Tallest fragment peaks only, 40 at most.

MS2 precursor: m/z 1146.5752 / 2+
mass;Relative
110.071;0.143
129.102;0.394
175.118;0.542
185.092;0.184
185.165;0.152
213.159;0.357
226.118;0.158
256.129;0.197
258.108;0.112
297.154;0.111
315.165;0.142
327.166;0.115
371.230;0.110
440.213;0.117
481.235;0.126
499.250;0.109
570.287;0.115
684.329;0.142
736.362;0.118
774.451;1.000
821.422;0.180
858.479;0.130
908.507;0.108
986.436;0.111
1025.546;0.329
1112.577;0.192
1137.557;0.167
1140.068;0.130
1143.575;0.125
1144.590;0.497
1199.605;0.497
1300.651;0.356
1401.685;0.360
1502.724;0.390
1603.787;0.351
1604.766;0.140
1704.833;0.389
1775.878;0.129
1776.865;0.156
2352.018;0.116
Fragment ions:
175.118 y1 +R
774.451 y6
1025.546 y9 +GGH
1112.577 y10 +S
1199.605 y11 +S
1300.651 y12 +T
1401.685 y13 +T
1502.724 y14 +T
1603.787 y15 +T
1704.833 y16 +T
1775.878 y17 +A
315.165 b4
297.154 b4-H2O
499.250 b6-H2O
570.287 b7-H2O
1137.557 prec-H2O++
110.071 Imm-H
Suggested sequence: AAATTTATTTTTSSGGHPLEFLR (secure, 99%)
Modified residues: none
Formula: C97H158N28O36
Calculated mass: 2291.1394 Da
Precursor mass error: -1.5 ppm
Share of listed intensity explained: 57%
Backbone bonds with an ion: 12 of 22
Protein: UV excision repair protein RAD23 homolog B (RAD23B, P54727)
Organism: Homo sapiens
Order taken from the database: A1-T4, G15-H17, P18-L22

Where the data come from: The sample originates from Homo sapiens. The sample: run type: fraction series; strain: MHCC97H; material: cells; health: hepatocellular carcinoma; method: Q Exactive, data-dependent LC-MS/MS. Precursor fragmentation: HCD.